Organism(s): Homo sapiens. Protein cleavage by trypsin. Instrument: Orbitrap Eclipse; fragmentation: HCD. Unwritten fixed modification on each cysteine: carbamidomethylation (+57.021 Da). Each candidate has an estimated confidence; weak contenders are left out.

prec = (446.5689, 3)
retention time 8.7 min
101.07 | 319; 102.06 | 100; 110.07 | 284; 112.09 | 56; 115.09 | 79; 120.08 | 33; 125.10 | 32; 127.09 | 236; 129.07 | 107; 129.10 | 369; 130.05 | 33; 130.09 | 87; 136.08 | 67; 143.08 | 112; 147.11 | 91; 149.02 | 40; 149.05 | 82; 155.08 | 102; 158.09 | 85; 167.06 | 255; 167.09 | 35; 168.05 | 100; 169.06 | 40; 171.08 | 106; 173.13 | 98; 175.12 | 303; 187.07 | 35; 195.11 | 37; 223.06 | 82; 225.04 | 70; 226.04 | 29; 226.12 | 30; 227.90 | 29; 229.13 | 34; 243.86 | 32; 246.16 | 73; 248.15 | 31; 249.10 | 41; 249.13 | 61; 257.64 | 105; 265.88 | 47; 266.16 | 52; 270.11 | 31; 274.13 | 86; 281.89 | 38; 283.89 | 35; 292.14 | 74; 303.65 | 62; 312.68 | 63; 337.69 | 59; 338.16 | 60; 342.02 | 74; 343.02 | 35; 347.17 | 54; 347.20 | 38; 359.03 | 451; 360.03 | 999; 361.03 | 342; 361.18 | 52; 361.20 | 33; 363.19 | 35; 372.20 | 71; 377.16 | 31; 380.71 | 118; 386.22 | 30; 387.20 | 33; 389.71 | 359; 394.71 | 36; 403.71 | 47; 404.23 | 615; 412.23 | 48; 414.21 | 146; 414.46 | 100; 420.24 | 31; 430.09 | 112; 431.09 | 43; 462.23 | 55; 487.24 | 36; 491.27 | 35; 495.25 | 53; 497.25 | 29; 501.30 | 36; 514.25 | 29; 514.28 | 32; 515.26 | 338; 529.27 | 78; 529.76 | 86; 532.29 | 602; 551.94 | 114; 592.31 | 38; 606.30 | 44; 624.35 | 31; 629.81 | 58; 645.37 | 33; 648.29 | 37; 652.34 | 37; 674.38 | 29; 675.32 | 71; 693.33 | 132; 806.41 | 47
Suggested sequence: GPHKADSIQGTAR
Match confidence: almost certain, 99%
Explained intensity: 39%
Cleavages seen: 11 of 12
Order taken from the database: G1-P2
Fragment matches: immonium Q at 101.07 | immonium H at 110.07 | immonium R-NH3 at 112.09 | a2 at 127.09 | b2 at 155.08 | y1-NH3 at 158.09 | y1 at 175.12 | y2-NH3 at 229.13 | y2 at 246.16 | y5-H2O++ at 257.64 | b3-H2O at 274.13 | b3 at 292.14 | b6++ at 303.65 | b7-H2O++ at 338.16 | b7++ at 347.17 | y3 at 347.20 | y4-H2O at 386.22 | y4-NH3 at 387.20 | b8-H2O++ at 394.71 | b8++ at 403.71 | y4 at 404.23 | b4 at 420.24 | b10-H2O++ at 487.24 | b5 at 491.27 | y5-H2O at 514.28 | y5-NH3 at 515.26 | y5 at 532.29 | y11++ at 592.31 | b6 at 606.30 | y6 at 645.37 | b7-H2O at 675.32 | b7 at 693.33 | b8 at 806.41